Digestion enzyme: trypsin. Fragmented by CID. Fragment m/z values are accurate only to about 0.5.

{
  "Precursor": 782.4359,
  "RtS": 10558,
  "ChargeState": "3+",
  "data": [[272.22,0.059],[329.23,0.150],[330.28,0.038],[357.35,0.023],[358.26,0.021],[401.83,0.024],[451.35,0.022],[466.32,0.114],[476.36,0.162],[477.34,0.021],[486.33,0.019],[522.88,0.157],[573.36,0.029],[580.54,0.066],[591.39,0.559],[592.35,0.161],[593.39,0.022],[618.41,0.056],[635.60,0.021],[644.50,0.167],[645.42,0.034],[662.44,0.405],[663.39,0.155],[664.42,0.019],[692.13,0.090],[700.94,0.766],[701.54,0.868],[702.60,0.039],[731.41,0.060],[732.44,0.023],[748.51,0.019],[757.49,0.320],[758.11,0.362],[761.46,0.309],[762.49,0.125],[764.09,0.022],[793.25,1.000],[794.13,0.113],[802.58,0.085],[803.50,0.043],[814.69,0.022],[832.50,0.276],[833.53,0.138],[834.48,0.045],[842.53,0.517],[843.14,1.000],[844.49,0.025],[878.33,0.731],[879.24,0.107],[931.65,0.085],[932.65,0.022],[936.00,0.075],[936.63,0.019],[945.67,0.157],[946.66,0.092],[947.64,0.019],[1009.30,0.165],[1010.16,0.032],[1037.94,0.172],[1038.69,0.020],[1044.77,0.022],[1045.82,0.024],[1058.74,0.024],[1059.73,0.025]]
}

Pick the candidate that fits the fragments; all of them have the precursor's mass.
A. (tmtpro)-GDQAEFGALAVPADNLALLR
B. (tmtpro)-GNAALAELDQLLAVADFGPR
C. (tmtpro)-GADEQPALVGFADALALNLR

Select B ((tmtpro)-GNAALAELDQLLAVADFGPR). How many b and y ions match? 3 for A, 16 for B and 3 for C.

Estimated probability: 0.99
Ions assigned:
  272.22 y2
  329.23 y3
  591.39 y5
  662.44 y6
  761.46 y7
  832.50 y8
  945.67 y9
  1058.74 y10
  618.41 b4
  731.41 b5
  802.58 b6
  931.65 b7
  466.32 b7++
  1044.77 b8
  522.88 b8++
  700.94 b11++
  757.49 b12++
  793.25 b13++
  842.53 b14++
  878.33 b15++
  1009.30 b17++
  1037.94 b18++
  573.36 y5-H2O
  692.13 b11-H2O++
  476.36 y4 or b2
  644.50 b10++ or y6-H2O
  592.35 y5 13C
  663.39 y6 13C
  732.44 b5 13C
  762.49 y7 13C
  803.50 b6 13C
  833.53 y8 13C
  932.65 b7 13C
  946.66 y9 13C